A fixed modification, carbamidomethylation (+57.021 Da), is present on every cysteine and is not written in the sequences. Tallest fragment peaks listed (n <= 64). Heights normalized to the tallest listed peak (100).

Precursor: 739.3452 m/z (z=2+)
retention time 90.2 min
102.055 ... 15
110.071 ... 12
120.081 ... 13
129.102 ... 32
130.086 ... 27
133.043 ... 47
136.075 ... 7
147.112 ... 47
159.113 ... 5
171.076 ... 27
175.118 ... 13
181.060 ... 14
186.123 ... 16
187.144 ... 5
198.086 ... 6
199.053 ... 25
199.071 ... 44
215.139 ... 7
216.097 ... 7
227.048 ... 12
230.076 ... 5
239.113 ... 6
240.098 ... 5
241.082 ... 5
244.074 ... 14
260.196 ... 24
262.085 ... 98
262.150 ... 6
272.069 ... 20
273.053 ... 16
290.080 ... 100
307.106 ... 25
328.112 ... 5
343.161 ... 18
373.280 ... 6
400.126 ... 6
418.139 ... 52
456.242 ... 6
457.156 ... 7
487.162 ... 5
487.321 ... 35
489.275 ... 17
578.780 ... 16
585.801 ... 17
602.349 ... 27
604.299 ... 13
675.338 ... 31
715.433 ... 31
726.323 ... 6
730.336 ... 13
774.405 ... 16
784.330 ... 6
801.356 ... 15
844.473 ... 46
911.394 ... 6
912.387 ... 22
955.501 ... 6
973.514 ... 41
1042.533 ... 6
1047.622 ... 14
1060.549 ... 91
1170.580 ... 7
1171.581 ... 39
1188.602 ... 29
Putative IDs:
1. CEQSEELDNLIK (prob. 99%)
Modifications: only the fixed ones
Theoretical neutral mass: 1476.6766 Da
Precursor mass error: -0.5 ppm
Intensity explained: 66%
From protein: Sciellin (Scel, Q9EQG3)
Residues whose order the peaks leave open: C1-E2
Annotation: imm. E = 102.055, y(1)-H2O+ = 129.102, y(1)-NH3+ = 130.086, a(1)+ = 133.043, y(1)+ = 147.112, int. QS-H2O = 198.086, int. QS = 216.097, int. DN = 230.076, y(2)+ = 260.196, a(2)+ = 262.085, b(2)-H2O+ = 272.069, b(2)+ = 290.080, int. LDN = 343.161, y(3)+ = 373.280, b(3)-H2O+ = 400.126, b(3)+ = 418.139, int. LDNL = 456.242, b(4)-H2O+ = 487.162, y(4)+ = 487.321, y(10)-H2O++ = 585.801, y(5)+ = 602.349, y(6)+ = 715.433, precursor-H2O++ = 730.336, y(7)+ = 844.473, y(8)-H2O+ = 955.501, y(8)+ = 973.514, y(9)-H2O+ = 1042.533, y(9)+ = 1060.549, y(10)-NH3+ = 1171.581, y(10)+ = 1188.602

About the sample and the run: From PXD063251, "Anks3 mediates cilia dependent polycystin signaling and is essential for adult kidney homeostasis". Source organism: Mus musculus. Digested with trypsin. The mass spectrometer was Q Exactive Plus.